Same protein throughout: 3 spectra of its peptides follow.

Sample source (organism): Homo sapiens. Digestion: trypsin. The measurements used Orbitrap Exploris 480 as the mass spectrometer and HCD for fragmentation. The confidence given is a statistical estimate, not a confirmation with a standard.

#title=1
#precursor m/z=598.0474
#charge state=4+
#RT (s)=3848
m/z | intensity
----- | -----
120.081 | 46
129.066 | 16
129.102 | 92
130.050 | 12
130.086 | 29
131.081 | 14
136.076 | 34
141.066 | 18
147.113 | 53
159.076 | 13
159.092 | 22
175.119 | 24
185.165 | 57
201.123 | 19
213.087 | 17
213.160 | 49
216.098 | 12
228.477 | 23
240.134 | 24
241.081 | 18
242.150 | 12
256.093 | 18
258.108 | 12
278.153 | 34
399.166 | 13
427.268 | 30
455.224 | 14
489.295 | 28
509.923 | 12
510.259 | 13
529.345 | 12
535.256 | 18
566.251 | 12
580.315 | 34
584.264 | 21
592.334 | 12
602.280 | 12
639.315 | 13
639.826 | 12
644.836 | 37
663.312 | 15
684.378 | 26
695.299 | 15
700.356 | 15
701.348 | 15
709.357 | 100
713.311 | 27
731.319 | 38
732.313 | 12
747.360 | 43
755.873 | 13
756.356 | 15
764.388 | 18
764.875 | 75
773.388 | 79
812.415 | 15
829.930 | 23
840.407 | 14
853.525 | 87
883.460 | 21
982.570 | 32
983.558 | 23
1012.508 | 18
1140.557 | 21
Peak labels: 147.11 is y1 +K; 278.15 is y2 +M; 535.26 is y4 +EQ; 663.31 is y5 +Q; 580.32 is y9²⁺; 644.84 is y10²⁺ +E; 709.36 is y11²⁺ +E; 773.39 is y12²⁺ +Q; 829.93 is y13²⁺ +L; 602.28 is b5; 731.32 is b6 +E; 129.10 is y1-H2O; 130.09 is y1-NH3; 700.36 is y11-H2O²⁺; 764.39 is y12-H2O²⁺; 764.88 is y12-NH3²⁺; 240.13 is b2-H2O; 455.22 is b4-H2O; 584.26 is b5-H2O; 713.31 is b6-H2O
Sequence: EKTNEELQEELRNLQEQMK, 0.99

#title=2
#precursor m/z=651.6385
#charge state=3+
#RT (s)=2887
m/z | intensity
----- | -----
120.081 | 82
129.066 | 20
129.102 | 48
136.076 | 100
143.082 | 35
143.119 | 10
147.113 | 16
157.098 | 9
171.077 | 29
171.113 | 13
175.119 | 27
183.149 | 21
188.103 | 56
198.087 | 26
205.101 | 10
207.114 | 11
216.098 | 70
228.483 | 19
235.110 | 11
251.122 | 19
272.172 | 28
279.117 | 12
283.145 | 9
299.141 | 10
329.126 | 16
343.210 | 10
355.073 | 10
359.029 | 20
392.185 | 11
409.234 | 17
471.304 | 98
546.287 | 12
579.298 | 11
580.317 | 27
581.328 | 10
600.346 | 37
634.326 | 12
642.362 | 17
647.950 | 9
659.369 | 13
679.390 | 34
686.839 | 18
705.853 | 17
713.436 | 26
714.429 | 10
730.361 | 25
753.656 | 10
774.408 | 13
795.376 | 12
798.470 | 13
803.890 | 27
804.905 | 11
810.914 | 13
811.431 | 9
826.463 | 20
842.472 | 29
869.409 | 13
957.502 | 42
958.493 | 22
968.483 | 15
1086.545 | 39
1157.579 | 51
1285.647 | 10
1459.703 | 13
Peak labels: 147.11 is y1 +K; 471.30 is y4 +PAR; 600.35 is y5 +E; 713.44 is y6 +L; 842.47 is y7 +E; 957.50 is y8 +D; 1086.55 is y9 +E; 1157.58 is y10 +A; 579.30 is y10²⁺; 1285.65 is y11 +Q; 686.84 is y12²⁺ +S; 1459.70 is y13 +S; 730.36 is y13²⁺; 803.89 is y14²⁺ +F; 869.41 is y15²⁺ +M; 216.10 is b2 +NT; 129.10 is y1-H2O; 795.38 is y14-NH3²⁺; 198.09 is b2-H2O; 329.13 is b3-H2O; 188.10 is a2; 251.12 is internal MF-CO; 279.12 is internal MF; 120.08 is F immonium
Sequence: NTMFSSQAEDELEPARK, 0.99

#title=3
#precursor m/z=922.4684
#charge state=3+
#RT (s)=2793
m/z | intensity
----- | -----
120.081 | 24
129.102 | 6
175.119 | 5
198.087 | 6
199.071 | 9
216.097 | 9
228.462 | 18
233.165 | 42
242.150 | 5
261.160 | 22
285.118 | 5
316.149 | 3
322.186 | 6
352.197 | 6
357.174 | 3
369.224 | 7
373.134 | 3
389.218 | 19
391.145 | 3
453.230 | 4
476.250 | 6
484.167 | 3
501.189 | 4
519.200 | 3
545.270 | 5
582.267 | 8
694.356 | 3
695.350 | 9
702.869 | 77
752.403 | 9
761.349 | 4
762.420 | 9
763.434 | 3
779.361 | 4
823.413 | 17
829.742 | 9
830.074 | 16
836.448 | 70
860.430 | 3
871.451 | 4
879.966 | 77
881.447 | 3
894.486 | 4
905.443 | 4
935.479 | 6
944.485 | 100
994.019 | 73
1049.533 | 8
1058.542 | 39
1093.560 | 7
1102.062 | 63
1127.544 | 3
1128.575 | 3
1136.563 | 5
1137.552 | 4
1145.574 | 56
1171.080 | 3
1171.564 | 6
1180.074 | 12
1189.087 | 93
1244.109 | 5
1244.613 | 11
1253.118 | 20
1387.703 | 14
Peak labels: 175.12 is y1 +R; 369.22 is y3 +PP; 762.42 is y7; 702.87 is y13²⁺; 752.40 is y14²⁺ +V; 836.45 is y16²⁺ +PA; 879.97 is y17²⁺ +S; 944.49 is y18²⁺ +E; 994.02 is y19²⁺ +V; 1058.54 is y20²⁺ +E; 1102.06 is y21²⁺ +S; 1145.57 is y22²⁺ +S; 1189.09 is y23²⁺ +S; 1253.12 is y24²⁺ +Q; 261.16 is b2 +FL; 389.22 is b3 +Q; 476.25 is b4 +S; 779.36 is b7 +SSE; 352.20 is y3-NH3; 1387.70 is y13-NH3; 694.36 is y13-NH3²⁺; 871.45 is y17-NH3²⁺; 935.48 is y18-H2O²⁺; 1049.53 is y20-H2O²⁺; 1136.56 is y22-H2O²⁺; 1180.07 is y23-H2O²⁺; 1244.11 is y24-H2O²⁺; 1244.61 is y24-NH3²⁺; 545.27 is b5-H2O; 761.35 is b7-H2O; 233.17 is a2; 198.09 is internal QS-H2O; 216.10 is internal QS; 242.15 is internal LQ; 316.15 is internal SEV; 391.15 is internal SSSE; 120.08 is F immonium
Sequence: FLQSSSEVESPAVPSSSRQPPAQPPR, 0.99

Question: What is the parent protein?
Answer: Protein MCM10 homolog (MCM10, Q7L590).

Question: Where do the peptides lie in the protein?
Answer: EKTNEELQEELRNLQEQMK (109-127), FLQSSSEVESPAVPSSSRQPPAQPPR (584-609), NTMFSSQAEDELEPARK (701-717).

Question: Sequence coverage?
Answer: The protein has 875 residues and they cover 62 of them (7%).